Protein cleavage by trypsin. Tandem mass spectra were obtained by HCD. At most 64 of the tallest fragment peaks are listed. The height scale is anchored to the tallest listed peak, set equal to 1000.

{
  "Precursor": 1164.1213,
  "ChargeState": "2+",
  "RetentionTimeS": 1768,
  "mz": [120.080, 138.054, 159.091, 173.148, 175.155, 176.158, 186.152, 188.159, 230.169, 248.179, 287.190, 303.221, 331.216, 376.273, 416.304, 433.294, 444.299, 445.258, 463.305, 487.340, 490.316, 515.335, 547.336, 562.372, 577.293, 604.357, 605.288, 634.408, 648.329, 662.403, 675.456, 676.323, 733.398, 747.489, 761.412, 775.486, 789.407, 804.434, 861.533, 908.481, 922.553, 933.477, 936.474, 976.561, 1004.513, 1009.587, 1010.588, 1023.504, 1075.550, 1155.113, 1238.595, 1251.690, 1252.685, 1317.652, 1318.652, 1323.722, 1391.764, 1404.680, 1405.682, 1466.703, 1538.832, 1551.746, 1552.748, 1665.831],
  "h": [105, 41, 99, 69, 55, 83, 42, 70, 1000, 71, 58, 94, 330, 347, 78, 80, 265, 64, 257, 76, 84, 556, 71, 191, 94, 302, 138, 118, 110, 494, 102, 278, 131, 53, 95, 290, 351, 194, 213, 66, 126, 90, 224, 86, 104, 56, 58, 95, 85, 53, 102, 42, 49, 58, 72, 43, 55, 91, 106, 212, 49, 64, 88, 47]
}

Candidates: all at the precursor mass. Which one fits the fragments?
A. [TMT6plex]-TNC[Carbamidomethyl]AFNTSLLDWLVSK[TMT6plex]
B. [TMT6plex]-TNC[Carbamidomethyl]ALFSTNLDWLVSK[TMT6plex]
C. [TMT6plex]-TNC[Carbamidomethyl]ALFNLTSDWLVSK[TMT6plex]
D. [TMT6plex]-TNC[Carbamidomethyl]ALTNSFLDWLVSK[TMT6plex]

B, that is, [TMT6plex]-TNC[Carbamidomethyl]ALFSTNLDWLVSK[TMT6plex].

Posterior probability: 99%
Peaks accounted for: 230.17 whole tag, 789.41 b5+, 376.27 y1+, 331.22 b1+, 676.32 b4+, 463.31 y2+, 936.47 b6+, 861.53 y5+, 1466.70 b11+, 562.37 y3+, 605.29 b3+, 648.33 a4+, 120.08 Imm-F, 1238.60 b9+, 675.46 y4+, 159.09 Imm-W, 1023.50 b7+, 761.41 y11-NH3++, 303.22 a1+, 577.29 a3+, 933.48 y14-NH3++, 976.56 y6+, 908.48 a6+, 445.26 b2+, 1391.76 y10+, 1155.11 prec-H2O++, 1538.83 y11+